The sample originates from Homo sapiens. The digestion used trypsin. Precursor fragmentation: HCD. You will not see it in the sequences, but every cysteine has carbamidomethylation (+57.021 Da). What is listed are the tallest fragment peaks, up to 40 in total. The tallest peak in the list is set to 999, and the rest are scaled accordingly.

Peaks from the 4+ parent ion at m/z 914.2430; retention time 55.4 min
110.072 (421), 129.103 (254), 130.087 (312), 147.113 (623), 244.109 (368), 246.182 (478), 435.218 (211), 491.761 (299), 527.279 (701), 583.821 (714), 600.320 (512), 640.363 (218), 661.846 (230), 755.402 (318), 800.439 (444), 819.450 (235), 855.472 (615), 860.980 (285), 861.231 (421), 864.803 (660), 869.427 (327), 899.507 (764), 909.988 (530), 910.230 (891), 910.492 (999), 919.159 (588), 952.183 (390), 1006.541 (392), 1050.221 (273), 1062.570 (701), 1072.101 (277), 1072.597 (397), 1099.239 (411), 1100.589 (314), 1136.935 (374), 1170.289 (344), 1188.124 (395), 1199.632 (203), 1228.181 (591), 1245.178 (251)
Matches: {"[Acetyl]-GDTFIRHIALLGFEKRFVPSQHYVYMFLVK": 0.99}
Theoretical neutral mass: 3652.9381 Da; Matched intensity: 70%; Backbone bonds with an ion: 15 of 29; Species: Homo sapiens; Precursor neutral mass: 3652.943 Da; Order taken from the database: G1-H7, G12-V18, P19-Q21
Assignments:
899.507	y7
583.821	b10++
527.279	b9++
1062.570	y8
864.803	b22+++
147.113	y1
1228.181	b21++
919.159	b23+++
909.988	precursor-NH3++++
600.320	y9++
246.182	y2
800.439	y6
110.072	immonium H
1099.239	b27+++
1072.597	b18++ M+1
1188.124	y19++
1006.541	b25+++
952.183	b24+++
1136.935	b28+++
869.427	b7
130.087	y1-NH3
491.761	b8++
1072.101	b18++
1050.221	b26+++
129.103	y1-H2O
640.363	b11++
435.218	b7++
1199.632	y9